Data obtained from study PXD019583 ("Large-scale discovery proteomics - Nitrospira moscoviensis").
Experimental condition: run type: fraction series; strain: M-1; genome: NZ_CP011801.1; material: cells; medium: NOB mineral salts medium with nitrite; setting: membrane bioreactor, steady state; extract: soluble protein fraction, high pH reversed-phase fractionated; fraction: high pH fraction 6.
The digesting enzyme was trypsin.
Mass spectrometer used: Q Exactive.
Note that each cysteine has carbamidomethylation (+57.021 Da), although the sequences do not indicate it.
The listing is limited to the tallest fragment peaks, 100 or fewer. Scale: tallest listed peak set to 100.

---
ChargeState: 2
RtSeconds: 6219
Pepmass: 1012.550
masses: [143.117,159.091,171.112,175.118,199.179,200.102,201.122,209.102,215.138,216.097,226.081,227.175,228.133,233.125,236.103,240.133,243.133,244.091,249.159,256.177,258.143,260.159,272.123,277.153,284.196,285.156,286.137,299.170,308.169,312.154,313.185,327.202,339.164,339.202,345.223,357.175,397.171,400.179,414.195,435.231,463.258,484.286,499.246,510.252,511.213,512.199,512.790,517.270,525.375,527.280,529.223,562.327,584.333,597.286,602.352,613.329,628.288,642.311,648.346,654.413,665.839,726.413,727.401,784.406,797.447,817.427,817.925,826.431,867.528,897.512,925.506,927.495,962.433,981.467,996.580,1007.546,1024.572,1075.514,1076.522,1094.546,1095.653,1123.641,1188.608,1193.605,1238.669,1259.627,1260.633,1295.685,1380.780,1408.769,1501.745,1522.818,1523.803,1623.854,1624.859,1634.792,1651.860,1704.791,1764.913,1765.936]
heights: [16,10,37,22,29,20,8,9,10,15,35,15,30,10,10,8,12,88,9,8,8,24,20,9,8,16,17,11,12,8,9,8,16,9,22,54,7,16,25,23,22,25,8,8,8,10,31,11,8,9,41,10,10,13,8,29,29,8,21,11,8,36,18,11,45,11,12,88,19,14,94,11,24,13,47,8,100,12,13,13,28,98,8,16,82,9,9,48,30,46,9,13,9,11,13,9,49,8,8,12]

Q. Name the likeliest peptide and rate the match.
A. VRVEELAQVVDGLNEIIGA
Reliability: near certain

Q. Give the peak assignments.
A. 143.117 (internal GL-CO) | 171.112 (internal GL) | 199.179 (internal II-CO) | 200.102 (internal AQ) | 215.138 (internal EL-CO) | 216.097 (internal NE-CO) | 226.081 (internal NE-H2O) | 227.175 (internal II) | 228.133 (internal QV) | 243.133 (internal EL) | 244.091 (internal NE) | 256.177 (b2) | 260.159 (y3) | 272.123 (internal VDG) | 284.196 (internal IIG) | 285.156 (internal GLN) | 286.137 (internal DGL) | 299.170 (internal AQV) | 313.185 (internal LAQ) | 327.202 (internal QVV) | 339.164 (internal LNE-H2O) | 357.175 (internal LNE) | 400.179 (internal DGLN) | 414.195 (internal GLNE) | 484.286 (b4) | 512.790 (b9(2+)) | 562.327 (b10(2+)) | 613.329 (b5) | 648.346 (b12(2+)) | 726.413 (b6) | 797.447 (b7) | 817.427 (b15-H2O(2+)) | 817.925 (b15-NH3(2+)) | 826.431 (b15(2+)) | 897.512 (a8) | 925.506 (b8) | 996.580 (a9) | 1007.546 (b9-NH3) | 1024.572 (b9) | 1095.653 (a10) | 1123.641 (b10) | 1238.669 (b11) | 1295.685 (b12) | 1380.780 (a13) | 1408.769 (b13) | 1522.818 (b14) | 1523.803 (y15-NH3) | 1623.854 (a15) | 1624.859 (a15 13C) | 1651.860 (b15)

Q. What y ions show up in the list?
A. y3.